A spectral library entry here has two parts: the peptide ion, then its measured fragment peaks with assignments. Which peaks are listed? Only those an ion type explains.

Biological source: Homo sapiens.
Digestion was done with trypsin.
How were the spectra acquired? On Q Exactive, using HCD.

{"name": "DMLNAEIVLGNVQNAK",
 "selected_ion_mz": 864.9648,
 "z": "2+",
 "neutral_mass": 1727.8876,
 "mz": [730.39,942.55,843.48,247.08,1055.62,1184.68,219.08,545.24,1255.70,674.29,332.20,460.26,360.16,1369.73,129.10,228.14,657.26,186.09,673.37,428.22,147.11,443.23,787.37,770.36,299.17,886.43,474.20,528.23,713.36,925.50,130.09,869.42,218.15,826.44,442.25,359.18,200.14,171.11],
 "int": [1000,824,762,526,524,360,319,285,240,237,206,204,188,184,184,171,151,151,148,142,131,126,119,113,98,97,96,86,85,82,71,69,69,68,64,56,54,48],
 "ion": ["y7","y9","y8","b2","y10","y11","a2","b5","y12","b6","y3","y4","b3","y13","y1-18","LN internal","b6-17","NA internal","y6","LNAE internal","y1","y4-17","b7","b7-17","LNA internal","b8","b4","b5-17","y7-17","y9-17","y1-17","b8-17","y2","y8-17","y4-18","MLN internal","y2-18","LG internal"]}
How sure: firm